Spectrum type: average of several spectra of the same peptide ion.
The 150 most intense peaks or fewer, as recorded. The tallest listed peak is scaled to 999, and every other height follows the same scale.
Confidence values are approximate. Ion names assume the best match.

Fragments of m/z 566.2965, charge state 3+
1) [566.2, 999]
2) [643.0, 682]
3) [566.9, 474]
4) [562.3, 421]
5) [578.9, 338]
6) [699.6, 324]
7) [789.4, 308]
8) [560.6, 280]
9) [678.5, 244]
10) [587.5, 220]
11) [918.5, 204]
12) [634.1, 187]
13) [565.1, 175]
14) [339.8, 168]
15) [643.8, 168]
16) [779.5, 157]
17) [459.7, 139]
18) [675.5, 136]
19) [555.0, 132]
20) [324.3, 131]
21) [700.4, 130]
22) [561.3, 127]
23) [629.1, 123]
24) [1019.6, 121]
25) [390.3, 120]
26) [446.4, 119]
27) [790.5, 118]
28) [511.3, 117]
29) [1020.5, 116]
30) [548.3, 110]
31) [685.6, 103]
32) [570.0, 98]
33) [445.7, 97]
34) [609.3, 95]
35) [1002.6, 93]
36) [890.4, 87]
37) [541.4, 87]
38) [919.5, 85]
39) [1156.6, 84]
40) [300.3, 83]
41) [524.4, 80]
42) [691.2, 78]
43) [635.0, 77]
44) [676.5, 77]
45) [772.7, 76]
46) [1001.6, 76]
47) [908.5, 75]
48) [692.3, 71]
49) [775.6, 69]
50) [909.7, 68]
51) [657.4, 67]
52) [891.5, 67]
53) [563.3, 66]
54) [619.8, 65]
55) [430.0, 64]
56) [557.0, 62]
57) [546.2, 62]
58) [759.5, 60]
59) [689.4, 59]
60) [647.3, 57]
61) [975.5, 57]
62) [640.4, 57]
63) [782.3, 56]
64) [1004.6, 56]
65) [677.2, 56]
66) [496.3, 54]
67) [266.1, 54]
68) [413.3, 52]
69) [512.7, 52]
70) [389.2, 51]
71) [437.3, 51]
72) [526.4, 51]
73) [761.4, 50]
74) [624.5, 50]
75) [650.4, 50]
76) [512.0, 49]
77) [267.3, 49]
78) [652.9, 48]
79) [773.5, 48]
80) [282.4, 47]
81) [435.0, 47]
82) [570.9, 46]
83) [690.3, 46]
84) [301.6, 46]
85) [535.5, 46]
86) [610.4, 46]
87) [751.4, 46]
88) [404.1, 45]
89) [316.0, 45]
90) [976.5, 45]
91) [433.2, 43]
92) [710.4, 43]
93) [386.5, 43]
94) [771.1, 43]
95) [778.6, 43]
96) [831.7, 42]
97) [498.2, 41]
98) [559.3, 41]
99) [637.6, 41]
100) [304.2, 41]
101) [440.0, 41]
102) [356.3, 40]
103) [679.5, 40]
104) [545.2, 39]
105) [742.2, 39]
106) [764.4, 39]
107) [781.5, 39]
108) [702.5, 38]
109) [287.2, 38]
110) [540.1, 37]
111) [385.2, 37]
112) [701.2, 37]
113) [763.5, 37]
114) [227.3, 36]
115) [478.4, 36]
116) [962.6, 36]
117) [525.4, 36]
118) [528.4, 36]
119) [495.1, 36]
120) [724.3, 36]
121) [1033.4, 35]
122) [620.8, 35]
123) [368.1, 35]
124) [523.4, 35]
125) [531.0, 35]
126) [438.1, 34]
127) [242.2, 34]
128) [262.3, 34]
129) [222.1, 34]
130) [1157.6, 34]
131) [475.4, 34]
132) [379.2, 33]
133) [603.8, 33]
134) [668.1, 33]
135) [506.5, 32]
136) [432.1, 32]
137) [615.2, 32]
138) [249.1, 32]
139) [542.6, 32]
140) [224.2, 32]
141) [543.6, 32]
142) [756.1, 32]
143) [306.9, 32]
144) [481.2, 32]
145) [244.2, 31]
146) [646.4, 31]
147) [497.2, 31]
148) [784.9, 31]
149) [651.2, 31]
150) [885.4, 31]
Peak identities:
ion	m/z
y3	413.3
y4	541.4
y5	678.5
y5^2	339.8
y6	779.5
y6^2	390.3
y7	908.5
y12^2	775.6
b2	304.2
b3	433.2
b4	562.3
b5	675.5
b6	789.4
b7	918.5
b8	1019.6
b9	1156.6
b9^2	578.9
b10^2	643.0
y4-NH3	524.4
b5-H2O	657.4
precursor-H2O^3	560.6
y4-NH3 iso1	525.4
b4 iso1	563.3
b5 iso1	676.5
y5 iso1	679.5
b6 iso1	790.5
b7 iso1	919.5
b9 iso1	1157.6
Likeliest peptide: FREELNETHQL[+6.0201]FK (very strong, 99%)
Chemical formula: C70[13C]6H115N21O23
Explained intensity: 32%

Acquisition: Material from Escherichia coli was analysed. The method of fragmentation was HCD. Fragment m/z values are accurate only to about 0.5.